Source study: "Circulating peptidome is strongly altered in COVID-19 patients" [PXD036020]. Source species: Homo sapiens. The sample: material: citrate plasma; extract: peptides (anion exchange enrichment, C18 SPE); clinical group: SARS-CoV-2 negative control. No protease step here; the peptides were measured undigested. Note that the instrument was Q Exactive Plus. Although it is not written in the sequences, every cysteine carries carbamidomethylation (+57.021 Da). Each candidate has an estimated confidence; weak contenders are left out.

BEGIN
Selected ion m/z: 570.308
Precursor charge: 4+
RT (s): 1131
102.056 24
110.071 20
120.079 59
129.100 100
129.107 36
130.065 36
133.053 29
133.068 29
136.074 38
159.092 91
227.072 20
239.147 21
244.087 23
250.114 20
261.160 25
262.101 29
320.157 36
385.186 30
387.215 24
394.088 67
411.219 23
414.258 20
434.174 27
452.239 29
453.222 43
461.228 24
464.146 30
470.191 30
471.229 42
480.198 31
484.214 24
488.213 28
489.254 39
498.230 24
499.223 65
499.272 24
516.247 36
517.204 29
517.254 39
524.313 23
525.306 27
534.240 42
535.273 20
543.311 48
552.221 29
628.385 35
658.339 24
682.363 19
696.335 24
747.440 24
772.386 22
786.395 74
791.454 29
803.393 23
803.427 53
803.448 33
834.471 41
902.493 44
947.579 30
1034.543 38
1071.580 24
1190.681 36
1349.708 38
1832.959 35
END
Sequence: GVYVKVTSIQDWVQKTIAEN
Certainty: 0.90
Modified residues: none; Monoisotopic mass: 2277.2005 Da; Explained intensity: 25%; Bonds covered: 7 of 19; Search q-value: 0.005; Taxon: Homo sapiens; Residues the ladder does not order: G1-Y3, V4-T7, I9-W12, Q14-T16, I17-A18, E19-N20
Fragment ions: 102.056 = E immonium | 136.074 = Y immonium | 159.092 = W immonium | 262.101 = y2 | 320.157 = b3 | 628.385 = b6-H2O | 658.339 = y6-NH3 | 747.440 = b7 | 786.395 = y7-NH3 | 803.427 = y7 | 834.471 = b8 | 902.493 = y8 | 1832.959 = b16